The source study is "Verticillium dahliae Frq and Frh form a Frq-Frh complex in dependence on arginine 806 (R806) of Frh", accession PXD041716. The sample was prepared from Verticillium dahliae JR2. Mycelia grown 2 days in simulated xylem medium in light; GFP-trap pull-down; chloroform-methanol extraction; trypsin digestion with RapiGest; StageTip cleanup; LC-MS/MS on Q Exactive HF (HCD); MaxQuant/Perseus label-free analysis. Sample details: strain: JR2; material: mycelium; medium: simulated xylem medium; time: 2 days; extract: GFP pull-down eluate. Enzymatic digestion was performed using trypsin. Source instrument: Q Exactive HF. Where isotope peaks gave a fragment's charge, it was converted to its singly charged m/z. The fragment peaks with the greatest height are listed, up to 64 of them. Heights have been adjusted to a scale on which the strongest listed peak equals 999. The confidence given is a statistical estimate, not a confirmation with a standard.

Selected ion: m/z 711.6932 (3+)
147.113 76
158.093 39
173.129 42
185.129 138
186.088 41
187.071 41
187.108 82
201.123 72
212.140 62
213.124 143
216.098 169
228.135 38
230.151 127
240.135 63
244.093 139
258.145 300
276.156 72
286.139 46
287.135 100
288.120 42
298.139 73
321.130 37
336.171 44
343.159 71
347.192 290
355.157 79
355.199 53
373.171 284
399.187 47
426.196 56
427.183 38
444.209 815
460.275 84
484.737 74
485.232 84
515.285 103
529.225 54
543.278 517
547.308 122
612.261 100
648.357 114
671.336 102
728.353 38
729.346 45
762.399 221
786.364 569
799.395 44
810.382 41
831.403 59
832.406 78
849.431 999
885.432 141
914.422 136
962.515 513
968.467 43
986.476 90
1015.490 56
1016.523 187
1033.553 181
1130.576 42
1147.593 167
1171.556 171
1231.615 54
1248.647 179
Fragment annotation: y1 at 147.11; y2 at 276.16; y3 at 347.19; y4 at 460.28; y5 at 547.31; y6 at 648.36; y7 at 762.40; y8 at 849.43; y9 at 962.52; y10 at 1033.55; y11 at 1147.59; y12 at 1248.65; b2 at 258.15; b3 at 373.17; b4 at 444.21; b5 at 543.28; b6 at 671.34; b7 at 786.36; b8 at 885.43; b9 at 986.48; b11 at 1171.56; y8-17 at 832.41; y10-17 at 1016.52; y11-17 at 1130.58; y12-17 at 1231.62; b2-18 at 240.14; b3-18 at 355.16; b4-18 at 426.20; b9-18 at 968.47; a2 at 230.15; a5 at 515.29; int NA-28 at 158.09; int VT-28 at 173.13; int AL at 185.13; int NA at 186.09; int DA at 187.07; int VT at 201.12; int TN at 216.10; int VQ at 228.14; int QD at 244.09; int DAV at 286.14; int TNA at 287.14; int TDA at 288.12; int VQD at 343.16
Peptide call: (+57.02)-VTDAVQDVTNALSNTSIAEK
ID confidence: 70%